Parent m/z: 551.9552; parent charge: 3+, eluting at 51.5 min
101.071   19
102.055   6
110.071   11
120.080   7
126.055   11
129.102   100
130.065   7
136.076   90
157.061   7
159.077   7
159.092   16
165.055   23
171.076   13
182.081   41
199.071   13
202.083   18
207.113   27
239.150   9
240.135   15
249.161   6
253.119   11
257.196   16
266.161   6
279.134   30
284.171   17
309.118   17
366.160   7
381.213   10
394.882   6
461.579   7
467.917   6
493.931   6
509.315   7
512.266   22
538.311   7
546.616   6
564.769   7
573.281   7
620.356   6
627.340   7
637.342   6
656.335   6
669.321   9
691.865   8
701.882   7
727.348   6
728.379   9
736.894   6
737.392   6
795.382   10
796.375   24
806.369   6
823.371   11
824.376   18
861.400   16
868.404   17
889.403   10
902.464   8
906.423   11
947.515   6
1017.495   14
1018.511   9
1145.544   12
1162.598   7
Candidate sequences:
  [Gln->pyro-Glu]-QSQWRGYKQKKAY (prob. 0.99)
Formula: C76H112N22O20
Calculated mass: 1652.8423 Da
Precursor mass error: +0.9 ppm
Cleavages seen: 8 of 12
Protein: Ras GTPase-activating-like protein IQGAP1 (IQGAP1, P46940)
Taxon: Homo sapiens
Precursor neutral mass: 1652.844 Da
Assignments: imm(Q) = 101.071, imm(Y) = 136.076, imm(W) = 159.092, a2 = 171.076, y1 = 182.081, b2 = 199.071, y2 = 253.119, b3-H2O = 309.118, y3 = 381.213, y4 = 509.315, b9-NH3²⁺ = 564.769, b9²⁺ = 573.281, b5 = 669.321, b12-NH3²⁺ = 728.379, b12²⁺ = 736.894, b12²⁺ M+1 = 737.392, a7 = 861.400, b7 = 889.403, b8 = 1017.495, b9 = 1145.544

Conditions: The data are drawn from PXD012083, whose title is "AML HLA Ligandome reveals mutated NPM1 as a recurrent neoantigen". Source species: Homo sapiens. The sample: material: peripheral blood mononuclear cells; clinical group: acute myeloid leukemia; extract: HLA-bound peptides (immunoprecipitation). The workflow contained no protease digestion step. The fragments were produced by HCD.